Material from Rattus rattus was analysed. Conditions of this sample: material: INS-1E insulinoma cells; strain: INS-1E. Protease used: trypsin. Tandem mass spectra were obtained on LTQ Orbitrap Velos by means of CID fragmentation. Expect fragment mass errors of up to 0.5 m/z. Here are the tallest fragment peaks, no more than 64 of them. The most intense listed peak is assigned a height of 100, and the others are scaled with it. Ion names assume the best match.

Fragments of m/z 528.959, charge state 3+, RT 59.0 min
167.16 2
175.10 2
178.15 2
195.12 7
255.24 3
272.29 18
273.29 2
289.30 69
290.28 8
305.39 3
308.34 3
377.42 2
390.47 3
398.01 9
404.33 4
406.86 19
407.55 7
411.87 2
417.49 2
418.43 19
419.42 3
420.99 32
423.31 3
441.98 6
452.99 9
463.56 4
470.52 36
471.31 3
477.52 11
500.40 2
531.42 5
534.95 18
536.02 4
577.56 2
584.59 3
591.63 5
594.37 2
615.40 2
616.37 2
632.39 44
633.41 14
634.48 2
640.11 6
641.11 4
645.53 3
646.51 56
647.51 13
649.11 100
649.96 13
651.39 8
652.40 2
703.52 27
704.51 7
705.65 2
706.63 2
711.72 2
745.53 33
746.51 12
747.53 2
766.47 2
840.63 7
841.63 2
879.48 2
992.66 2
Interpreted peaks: 649.11 = b9 2+; 289.30 = y2; 646.51 = b3; 632.39 = y5; 470.52 = y8 2+; 745.53 = y6; 420.99 = b5 2+; 703.52 = b4; 418.43 = b1; 534.95 = b7 2+; 272.29 = y2-NH3; 633.41 = y5 isotope; 647.51 = b3 isotope; 746.51 = y6 isotope; 477.52 = b6 2+; 840.63 = b5; 704.51 = b4 isotope; 640.11 = b9-H2O 2+; 441.98 = y7 2+; 591.63 = b8 2+; 531.42 = b2; 404.33 = y3; 584.59 = y10 2+; 390.47 = a1; 419.42 = b1 isotope; 411.87 = b5-H2O 2+; 841.63 = b5 isotope
What it could be:
* (itraq8)-IIN(deam)GHLDLDNR, probability 0.98
Mods: an iTRAQ 8-plex tag on the N-terminus and deamidation on N3; Monoisotopic mass: 1583.8574 Da; Intensity explained: 79%; Backbone bonds with an ion: 9 of 10; From protein: E3 UFM1-protein ligase 1 (Ufl1, B2GV24); Position in protein: 164-174; Observed mass: 1583.855 Da; Residues the ladder does not order: N10-R11